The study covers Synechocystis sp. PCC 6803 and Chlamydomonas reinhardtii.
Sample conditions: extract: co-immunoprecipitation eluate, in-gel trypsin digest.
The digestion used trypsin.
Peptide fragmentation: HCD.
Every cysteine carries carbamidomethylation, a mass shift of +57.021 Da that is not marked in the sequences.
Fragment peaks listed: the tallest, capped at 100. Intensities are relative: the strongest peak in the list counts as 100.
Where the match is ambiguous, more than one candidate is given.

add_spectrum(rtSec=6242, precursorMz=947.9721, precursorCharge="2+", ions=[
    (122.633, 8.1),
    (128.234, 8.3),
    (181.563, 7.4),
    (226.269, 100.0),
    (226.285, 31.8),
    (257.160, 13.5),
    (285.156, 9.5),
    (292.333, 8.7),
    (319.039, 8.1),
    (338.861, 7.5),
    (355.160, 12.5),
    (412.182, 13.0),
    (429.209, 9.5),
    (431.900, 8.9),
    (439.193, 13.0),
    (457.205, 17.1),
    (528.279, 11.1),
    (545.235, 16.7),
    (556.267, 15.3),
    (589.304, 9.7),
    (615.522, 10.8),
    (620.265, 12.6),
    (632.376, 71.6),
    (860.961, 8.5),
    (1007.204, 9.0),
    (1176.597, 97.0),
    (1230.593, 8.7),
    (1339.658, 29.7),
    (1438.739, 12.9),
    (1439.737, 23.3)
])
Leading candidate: GDAGGVVYPGGAFDPLGFAK
ID confidence: 60%
Other possibilities: something else (40%)
Observed mass: 1893.930 Da
Peak annotations:
1176.597: y12
632.376: y6
1339.658: y13
457.205: b6
545.235: PGGAFD internal
556.267: b7
439.193: b6-H2O
1438.739: y14
528.279: a7
429.209: a6
285.156: AGGV internal